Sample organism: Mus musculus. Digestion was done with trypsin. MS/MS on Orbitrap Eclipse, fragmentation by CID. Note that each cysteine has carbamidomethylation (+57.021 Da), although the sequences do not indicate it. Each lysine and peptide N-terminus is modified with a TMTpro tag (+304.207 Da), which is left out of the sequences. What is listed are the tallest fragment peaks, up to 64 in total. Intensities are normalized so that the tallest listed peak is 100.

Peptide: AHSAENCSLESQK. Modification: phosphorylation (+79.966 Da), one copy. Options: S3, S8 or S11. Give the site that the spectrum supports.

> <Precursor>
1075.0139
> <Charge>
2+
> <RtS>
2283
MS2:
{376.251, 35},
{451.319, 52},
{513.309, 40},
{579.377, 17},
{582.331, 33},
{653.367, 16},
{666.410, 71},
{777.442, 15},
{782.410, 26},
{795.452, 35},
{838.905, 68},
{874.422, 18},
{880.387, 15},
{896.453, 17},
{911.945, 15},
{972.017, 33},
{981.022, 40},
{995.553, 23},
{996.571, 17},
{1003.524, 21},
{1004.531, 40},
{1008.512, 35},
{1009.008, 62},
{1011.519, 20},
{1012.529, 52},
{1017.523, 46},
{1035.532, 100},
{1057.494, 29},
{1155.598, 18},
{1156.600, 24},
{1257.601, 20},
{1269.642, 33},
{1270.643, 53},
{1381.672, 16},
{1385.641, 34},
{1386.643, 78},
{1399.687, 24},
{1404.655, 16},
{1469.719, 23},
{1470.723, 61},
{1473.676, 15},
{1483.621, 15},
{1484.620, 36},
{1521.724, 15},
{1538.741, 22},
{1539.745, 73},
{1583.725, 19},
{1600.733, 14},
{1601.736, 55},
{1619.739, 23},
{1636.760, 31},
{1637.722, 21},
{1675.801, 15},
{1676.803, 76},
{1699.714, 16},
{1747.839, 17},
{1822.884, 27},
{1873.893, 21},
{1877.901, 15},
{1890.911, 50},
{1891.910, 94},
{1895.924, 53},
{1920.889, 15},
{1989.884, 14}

The modification sits at S3, so the peptide is AHS(+79.97)AENCSLESQK. With the modification on S3 there is a fit to y7 at 1155.598, y8 at 1269.642 and y10 at 1469.719; with it on S8 there is not. The observation of y3 at 666.410, y4 at 795.452 and y8 at 1269.642 is consistent with S3 and inconsistent with S11.

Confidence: 0.99
Matched peaks: 451.319 (y1); 579.377 (y2); 666.410 (y3); 795.452 (y4); 1155.598 (y7); 1269.642 (y8); 1469.719 (y10); 376.251 (b1); 513.309 (b2); 880.387 (b5); 1483.621 (b10); 777.442 (y4-H2O); 1538.741 (y11-H3PO4); 1675.801 (y12-H3PO4); 582.331 (b3-H3PO4); 653.367 (b4-H3PO4); 782.410 (b5-H3PO4); 896.453 (b6-H3PO4); 1385.641 (b10-H3PO4); 1600.733 (b12-H3PO4); 1156.600 (y7+i)